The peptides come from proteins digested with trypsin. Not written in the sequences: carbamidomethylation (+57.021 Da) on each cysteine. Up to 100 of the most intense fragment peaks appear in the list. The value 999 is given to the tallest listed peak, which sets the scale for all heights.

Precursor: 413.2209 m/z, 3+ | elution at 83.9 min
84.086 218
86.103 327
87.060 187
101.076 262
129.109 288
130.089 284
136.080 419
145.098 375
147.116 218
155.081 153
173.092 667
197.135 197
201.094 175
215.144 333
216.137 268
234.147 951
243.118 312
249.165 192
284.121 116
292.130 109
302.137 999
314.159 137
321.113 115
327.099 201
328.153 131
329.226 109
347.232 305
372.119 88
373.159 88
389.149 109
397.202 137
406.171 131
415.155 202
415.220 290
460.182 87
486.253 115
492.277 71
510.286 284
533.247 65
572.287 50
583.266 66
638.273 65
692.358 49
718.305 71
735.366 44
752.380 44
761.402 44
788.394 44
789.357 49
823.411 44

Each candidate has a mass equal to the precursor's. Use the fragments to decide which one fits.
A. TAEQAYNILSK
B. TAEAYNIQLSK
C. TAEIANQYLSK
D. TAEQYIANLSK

C: TAEIANQYLSK. b and y ions matched: 5 for A, 5 for B, 9 for C and 5 for D.

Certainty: 99%
Fragment annotation: y1 at 147.116, y2 at 234.147, y3 at 347.232, y4 at 510.286, y6 at 752.380, b2 at 173.092, b3 at 302.137, b4 at 415.220, b5 at 486.253, y2-H2O at 216.137, y4-H2O at 492.277, y6-NH3 at 735.366, b2-H2O at 155.081, b3-H2O at 284.121, b4-H2O at 397.202, b6-NH3 at 583.266, a2 at 145.098, QY internal at 292.130, NQY internal at 406.171